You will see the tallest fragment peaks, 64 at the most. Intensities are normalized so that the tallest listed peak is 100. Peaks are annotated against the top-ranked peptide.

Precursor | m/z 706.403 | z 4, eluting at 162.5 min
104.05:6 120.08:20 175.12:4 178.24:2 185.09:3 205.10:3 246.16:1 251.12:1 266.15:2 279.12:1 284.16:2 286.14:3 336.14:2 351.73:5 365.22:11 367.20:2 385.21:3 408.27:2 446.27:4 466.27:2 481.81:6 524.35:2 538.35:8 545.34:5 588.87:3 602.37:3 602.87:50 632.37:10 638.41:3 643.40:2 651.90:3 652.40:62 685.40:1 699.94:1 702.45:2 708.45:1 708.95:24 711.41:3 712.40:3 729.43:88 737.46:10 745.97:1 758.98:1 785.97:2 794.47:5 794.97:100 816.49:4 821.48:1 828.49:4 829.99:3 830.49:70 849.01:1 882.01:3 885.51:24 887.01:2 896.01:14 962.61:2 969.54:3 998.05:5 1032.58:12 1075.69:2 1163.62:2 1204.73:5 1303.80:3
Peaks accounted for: y1 = 175.12, y2 = 246.16, y4 = 446.27, y5 = 545.34, y6 = 632.37, y7 = 729.43, y7^2 = 365.22, y8 = 828.49, y9 = 885.51, y10 = 1032.58, y11 = 1163.62, b2 = 702.45, b2^2 = 351.73, b3^2 = 408.27, b4 = 962.61, b4^2 = 481.81, b5 = 1075.69, b5^2 = 538.35, b6 = 1204.73, b6^2 = 602.87, b7 = 1303.80, b7^2 = 652.40, b8^2 = 708.95, b9^2 = 737.46, b10^2 = 794.97, b11^2 = 830.49, b12^2 = 896.01, b13^2 = 969.54, b14^2 = 998.05, y7-H2O = 711.41, y7-NH3 = 712.40, b7-H2O^2 = 643.40, b8-H2O^2 = 699.94, b10-H2O^2 = 785.97, b11-H2O^2 = 821.48, b12-H2O^2 = 887.01, PS internal = 185.09, FG internal = 205.10, MF-CO internal = 251.12, VPS-H2O internal = 266.15, MF internal = 279.12, VPS internal = 284.16, LGD internal = 286.14, MFG internal = 336.14, VLGD internal = 385.21, imm(M) = 104.05, imm(F) = 120.08
Possible sequences:
  [TMT6plex]-K[TMT6plex]DLFLEVLGDAMFGVPSVTVAR - 99%
Calculated monoisotopic mass: 2821.5818 Da
Explained intensity: 94%
Bond coverage: 19 of 21
Order taken from the database: K1-D2, T19-V20

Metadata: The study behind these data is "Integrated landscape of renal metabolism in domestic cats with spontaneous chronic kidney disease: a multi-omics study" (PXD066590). Species sampled: Felis catus. Experimental condition: material: kidney medulla. The peptides come from proteins digested with trypsin. Instrument used: Orbitrap Fusion Lumos.